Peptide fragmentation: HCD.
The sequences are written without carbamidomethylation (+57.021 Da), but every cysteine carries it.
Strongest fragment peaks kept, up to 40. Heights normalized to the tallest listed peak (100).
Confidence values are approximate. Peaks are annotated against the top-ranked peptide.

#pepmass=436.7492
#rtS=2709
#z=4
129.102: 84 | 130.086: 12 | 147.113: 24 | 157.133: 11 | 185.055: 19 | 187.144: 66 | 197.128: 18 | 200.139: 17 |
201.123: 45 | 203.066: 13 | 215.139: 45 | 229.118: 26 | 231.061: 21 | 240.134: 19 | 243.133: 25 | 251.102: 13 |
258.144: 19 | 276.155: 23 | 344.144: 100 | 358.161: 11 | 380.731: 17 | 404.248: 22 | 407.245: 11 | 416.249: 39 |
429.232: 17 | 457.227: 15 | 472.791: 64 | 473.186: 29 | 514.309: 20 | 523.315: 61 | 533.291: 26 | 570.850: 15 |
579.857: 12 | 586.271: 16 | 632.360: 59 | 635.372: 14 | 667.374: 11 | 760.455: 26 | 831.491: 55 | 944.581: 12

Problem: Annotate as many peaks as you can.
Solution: 147.113 [y1+]; 276.155 [y2+]; 404.248 [y3+]; 533.291 [y4+]; 632.360 [y5+]; 760.455 [y6+]; 380.731 [y6++]; 831.491 [y7+]; 416.249 [y7++]; 944.581 [y8+]; 472.791 [y8++]; 523.315 [y9++]; 579.857 [y10++]; 229.118 [b2+]; 344.144 [b3+]; 457.227 [b4+]; 586.271 [b5+]; 129.102 [y1-H2O+]; 130.086 [y1-NH3+]; 258.144 [y2-H2O+]; 407.245 [y7-H2O++]; 514.309 [y9-H2O++]; 570.850 [y10-H2O++]; 635.372 [y11-H2O++]; 201.123 [a2+]; 429.232 [a4+]; 187.144 [LT-CO internal]; 197.128 [LT-H2O internal]; 200.139 [AK internal]; 203.066 [DD-CO internal]; 215.139 [LT internal]; 231.061 [DD internal]; 243.133 [LE internal]; 358.161 [DLE internal]; 473.186 [DDLE internal]

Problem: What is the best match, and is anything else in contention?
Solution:
1) IDDLELTLAKVEKEK [secure, 99%]

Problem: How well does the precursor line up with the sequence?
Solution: Compared with the calculated m/z (436.7489), the error amounts to +0.6 ppm.